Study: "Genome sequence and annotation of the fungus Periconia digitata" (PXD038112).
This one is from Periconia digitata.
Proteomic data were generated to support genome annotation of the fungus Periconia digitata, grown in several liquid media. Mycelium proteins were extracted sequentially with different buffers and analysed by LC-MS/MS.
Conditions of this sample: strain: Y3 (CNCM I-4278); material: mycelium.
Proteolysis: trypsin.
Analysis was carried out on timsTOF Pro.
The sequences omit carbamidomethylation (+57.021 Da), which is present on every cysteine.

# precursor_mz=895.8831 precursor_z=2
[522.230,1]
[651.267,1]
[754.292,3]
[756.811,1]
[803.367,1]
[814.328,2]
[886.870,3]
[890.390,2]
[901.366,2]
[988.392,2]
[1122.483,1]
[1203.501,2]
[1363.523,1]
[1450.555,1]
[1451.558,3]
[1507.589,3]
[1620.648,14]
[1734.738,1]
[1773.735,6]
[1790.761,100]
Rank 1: GLIGSCTNSSYEDMTR (confidence 0.99)
Calculated monoisotopic mass: 1789.7611 Da
Explained intensity: 92%
Organism: Periconia digitata
Observed mass: 1789.752 Da
Fragment matches:
y4 522.230
y5 651.267
y6 814.328
y7 901.366
y8 988.392
y10 1203.501
y11 1363.523
y12 1450.555
y13 1507.589
y13²⁺ 754.292
y14 1620.648
b8 803.367
b9 890.390
b11-H2O 1122.483
precursor-H2O²⁺ 886.870
precursor 1790.761